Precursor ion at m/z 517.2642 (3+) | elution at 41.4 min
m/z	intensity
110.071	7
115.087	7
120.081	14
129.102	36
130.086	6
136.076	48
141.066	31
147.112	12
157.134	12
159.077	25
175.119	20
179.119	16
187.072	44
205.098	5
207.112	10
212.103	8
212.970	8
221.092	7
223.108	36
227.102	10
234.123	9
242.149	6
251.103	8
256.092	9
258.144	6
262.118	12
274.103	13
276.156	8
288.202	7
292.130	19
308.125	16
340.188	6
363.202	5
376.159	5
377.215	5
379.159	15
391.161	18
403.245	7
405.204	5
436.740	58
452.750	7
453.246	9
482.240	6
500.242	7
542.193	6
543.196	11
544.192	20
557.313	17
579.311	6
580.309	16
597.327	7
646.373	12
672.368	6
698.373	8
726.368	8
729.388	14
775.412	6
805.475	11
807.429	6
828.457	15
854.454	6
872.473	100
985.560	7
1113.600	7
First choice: unassigned

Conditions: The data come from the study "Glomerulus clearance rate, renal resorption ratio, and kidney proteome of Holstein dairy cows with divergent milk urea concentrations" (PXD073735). Source species: Bos taurus. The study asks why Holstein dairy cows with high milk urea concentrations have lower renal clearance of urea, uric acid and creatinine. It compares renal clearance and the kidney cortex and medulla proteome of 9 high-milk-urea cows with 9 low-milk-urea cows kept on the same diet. Conditions of this sample: strain: German Holstein; material: kidney cortex and medulla; medium: total mixed ration, 15% crude protein. Protease for the digest: trypsin. The instrument in this experiment was Q Exactive HF.